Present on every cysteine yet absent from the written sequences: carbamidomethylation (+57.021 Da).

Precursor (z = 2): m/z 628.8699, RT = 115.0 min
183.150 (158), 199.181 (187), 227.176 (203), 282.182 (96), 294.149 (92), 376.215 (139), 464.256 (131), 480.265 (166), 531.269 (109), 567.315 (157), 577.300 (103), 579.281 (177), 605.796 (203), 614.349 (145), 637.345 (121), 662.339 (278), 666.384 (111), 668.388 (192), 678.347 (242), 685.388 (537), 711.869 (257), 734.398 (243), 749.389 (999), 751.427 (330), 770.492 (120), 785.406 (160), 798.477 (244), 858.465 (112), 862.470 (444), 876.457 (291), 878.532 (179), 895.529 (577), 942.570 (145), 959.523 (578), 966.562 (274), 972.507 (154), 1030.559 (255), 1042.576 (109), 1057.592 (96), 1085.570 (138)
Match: LLAPIAVDAVM(ox)K
Match confidence: 99%
PTMs: oxidation on M11; Monoisotopic mass: 1255.7210 Da; Mass error: +3.4 ppm; Matched intensity: 59%; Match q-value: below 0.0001; Protein match: T-complex protein 1 subunit delta (BN1205_020320, B6KDJ0); Species: Toxoplasma gondii
Peak identities:
| m/z | ion |
|---|---|
| 749.389 | y7 |
| 959.523 | y9 |
| 895.529 | y9-CH4SO |
| 685.388 | y7-CH4SO |
| 862.470 | y8 |
| 966.562 | y10-CH4SO |
| 1030.559 | y10 |
| 798.477 | y8-CH4SO |
| 678.347 | y6 |
| 227.176 | b2 |
| 199.181 | a2 |
| 579.281 | y5 |
| 480.265 | y9++ |
| 567.315 | int PIAVDA |
| 614.349 | y6-CH4SO |
| 464.256 | y4 |
| 282.182 | int LAP |
| 294.149 | y2 |

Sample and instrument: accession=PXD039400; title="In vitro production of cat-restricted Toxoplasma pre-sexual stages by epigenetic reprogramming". The study's record names Homo sapiens and Toxoplasma gondii RH. The sample: strain: RH AP2XII-1 mAID / AP2XI-2 mAID; material: infected human foreskin fibroblast cells; genotype: AP2XII-1 and AP2XI-2 conditional double knockdown (auxin-inducible degron); treatment: indole-3-acetic acid (AP2 depletion); time: 48 h; medium: DMEM with 10% fetal bovine serum. Enzymatic digestion was performed using trypsin. Instrument used: Q Exactive HF.